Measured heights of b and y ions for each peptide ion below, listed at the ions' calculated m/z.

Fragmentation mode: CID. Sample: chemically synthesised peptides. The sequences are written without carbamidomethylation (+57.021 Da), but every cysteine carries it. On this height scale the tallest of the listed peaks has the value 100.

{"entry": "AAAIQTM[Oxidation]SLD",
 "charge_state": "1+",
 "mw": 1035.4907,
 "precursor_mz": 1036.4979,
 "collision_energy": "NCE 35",
 "MZ": [455.261, 481.196, 556.309, 582.244, 703.344, 710.303, 790.376, 823.387, 894.424, 903.460],
 "y": [2, 3, 6, 22, 23, 21, 29, 16, 12, 100],
 "ion": ["b5", "y4", "b6", "y5", "b7", "y6", "b8", "y7", "y8", "b9"]}

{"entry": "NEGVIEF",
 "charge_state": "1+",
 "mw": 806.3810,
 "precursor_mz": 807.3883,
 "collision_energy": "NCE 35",
 "MZ": [244.093, 295.129, 301.114, 400.183, 408.213, 507.281, 513.267, 564.303, 642.309, 693.345],
 "y": [7, 2, 22, 45, 5, 2, 37, 7, 100, 4],
 "ion": ["b2", "y2", "b3", "b4", "y3", "y4", "b5", "y5", "b6", "y6"]}

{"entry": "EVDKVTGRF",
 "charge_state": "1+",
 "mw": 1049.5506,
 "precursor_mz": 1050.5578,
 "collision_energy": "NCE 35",
 "MZ": [480.257, 579.325, 707.420, 822.447, 885.479, 921.515],
 "y": [2, 2, 100, 4, 19, 12],
 "ion": ["y4", "y5", "y6", "y7", "b8", "y8"]}

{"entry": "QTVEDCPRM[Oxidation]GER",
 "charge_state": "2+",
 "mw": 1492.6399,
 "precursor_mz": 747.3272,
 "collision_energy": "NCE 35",
 "MZ": [461.205, 518.719, 573.251, 683.298, 733.282, 921.403, 1319.536],
 "y": [100, 16, 23, 10, 3, 48, 3],
 "ion": ["y7++", "y8++", "b5", "y11++", "b6", "y7", "b11"]}

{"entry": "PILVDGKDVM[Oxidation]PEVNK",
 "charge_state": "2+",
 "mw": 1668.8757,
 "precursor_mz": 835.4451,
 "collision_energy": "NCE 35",
 "MZ": [261.156, 324.228, 360.224, 423.297, 538.324, 586.320, 624.300, 655.837, 673.835, 705.371, 723.440, 730.377, 733.355, 762.392, 786.919, 937.535, 947.450, 1075.545, 1084.571, 1132.567, 1247.594, 1310.666, 1346.662, 1409.734, 1459.746],
 "y": [12, 25, 12, 19, 50, 100, 6, 6, 19, 19, 31, 94, 31, 25, 25, 38, 50, 12, 88, 88, 69, 19, 38, 25, 12],
 "ion": ["y2", "b3", "y3", "b4", "b5", "y5", "y11++", "b12++", "y12++", "b13++", "b7", "y13++", "y6", "b14++", "y14++", "b9", "y8", "y9", "b10", "y10", "y11", "b12", "y12", "b13", "y13"]}